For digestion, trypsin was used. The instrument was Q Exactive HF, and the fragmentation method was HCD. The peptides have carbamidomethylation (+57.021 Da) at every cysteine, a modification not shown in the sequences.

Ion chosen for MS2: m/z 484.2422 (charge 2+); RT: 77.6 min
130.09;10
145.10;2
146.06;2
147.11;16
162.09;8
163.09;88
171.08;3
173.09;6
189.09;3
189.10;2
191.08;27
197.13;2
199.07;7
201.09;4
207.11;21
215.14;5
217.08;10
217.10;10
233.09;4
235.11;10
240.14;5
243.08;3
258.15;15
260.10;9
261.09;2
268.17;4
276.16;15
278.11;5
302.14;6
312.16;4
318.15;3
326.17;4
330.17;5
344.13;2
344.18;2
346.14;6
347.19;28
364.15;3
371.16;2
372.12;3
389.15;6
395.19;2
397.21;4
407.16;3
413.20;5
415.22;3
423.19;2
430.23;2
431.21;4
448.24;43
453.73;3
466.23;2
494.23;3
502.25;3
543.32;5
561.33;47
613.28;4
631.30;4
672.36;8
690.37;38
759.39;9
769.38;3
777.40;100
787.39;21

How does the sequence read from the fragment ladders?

The precursor at m/z 484.2422 with charge 2+ has a neutral mass of 966.470 Da.

y fragments, read from the C-terminus, starting with one water and one proton (19.018):
y1 147.11: +128.09 = K
y2 276.16: +129.05 = E
y3 347.19: +71.03 = A
y4 448.24: +101.05 = T
y5 561.33: +113.09 = L/I
y6 690.37: +129.04 = E
y7 777.40: +87.03 = S
Step from the final y ion to the whole peptide (MH+): 190.08 = F with the terminal +43.01

Starting from a proton (1.007), the b series reads from the N-terminus:
b1 191.08: +190.07 = F with the terminal +43.01
b2 278.11: +87.03 = S
b3 407.16: +129.05 = E

We match the spectrum to (+43.01)-FSELTAEK, calculated mass 966.466 Da. The ladders do not distinguish L from I.

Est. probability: 0.85
Peaks accounted for: y7 = 777.40; a1 = 163.09; y5 = 561.33; y4 = 448.24; y6 = 690.37; y3 = 347.19; b1 = 191.08; y1 = 147.11; y2 = 276.16; y2-H2O = 258.15; y1-NH3 = 130.09; internal SE = 217.08; y7-H2O = 759.39; b2-H2O = 260.10; y6-H2O = 672.36; internal SE-H2O = 199.07; internal TAE = 302.14; internal TA = 173.09; b3-H2O = 389.15; internal LT = 215.14; b2 = 278.11; y3-NH3 = 330.17; y5-H2O = 543.32; y4-NH3 = 431.21; internal AE = 201.09; internal ELT-H2O = 326.17; internal SE-CO = 189.09; internal ELTA = 415.22; b3 = 407.16; internal LT-H2O = 197.13; y4-H2O = 430.23; internal TA-CO = 145.10; internal ELT = 344.18